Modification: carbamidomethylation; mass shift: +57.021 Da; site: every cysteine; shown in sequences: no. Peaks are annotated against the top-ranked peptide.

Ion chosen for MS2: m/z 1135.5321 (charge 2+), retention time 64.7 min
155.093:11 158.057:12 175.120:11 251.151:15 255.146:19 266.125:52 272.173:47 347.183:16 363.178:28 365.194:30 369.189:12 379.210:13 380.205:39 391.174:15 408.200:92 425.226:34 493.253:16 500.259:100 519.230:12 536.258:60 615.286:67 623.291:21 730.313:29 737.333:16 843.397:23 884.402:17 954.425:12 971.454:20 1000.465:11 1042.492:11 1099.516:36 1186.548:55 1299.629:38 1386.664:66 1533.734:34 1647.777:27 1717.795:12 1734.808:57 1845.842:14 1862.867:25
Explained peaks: 175.120 -> y1, 272.173 -> y2, 500.259 -> y4, 615.286 -> y5, 730.313 -> y6, 843.397 -> y7, 971.454 -> y8, 1042.492 -> y9, 1099.516 -> y10, 1186.548 -> y11, 1386.664 -> y13, 1533.734 -> y14, 1647.777 -> y15, 1734.808 -> y16, 1862.867 -> y17, 1000.465 -> y18++, 158.057 -> b1, 408.200 -> b3, 536.258 -> b4, 623.291 -> b5, 737.333 -> b6, 884.402 -> b7, 255.146 -> y2-NH3, 369.189 -> y3-NH3, 1717.795 -> y16-NH3, 1845.842 -> y17-NH3, 391.174 -> b3-NH3, 519.230 -> b4-NH3, 380.205 -> a3, 251.151 -> int. LH, 266.125 -> int. HQ, 379.210 -> int. LHQ
Candidate peptides:
1. [+43.0058]-NLHQSNFSLSGAQIDDNNPR, probability 99%
Modifications: carbamylation on the N-terminus
Calculated mass: 2269.0472 Da
Precursor error: +1.1 ppm
Matched intensity: 85%
Cleavages seen: 17 of 19
Species: Homo sapiens
Observed mass: 2269.050 Da
Residues the ladder does not order: S8-L9

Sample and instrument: The sample was taken from Homo sapiens. For digestion, trypsin was used. The fragments were produced by HCD.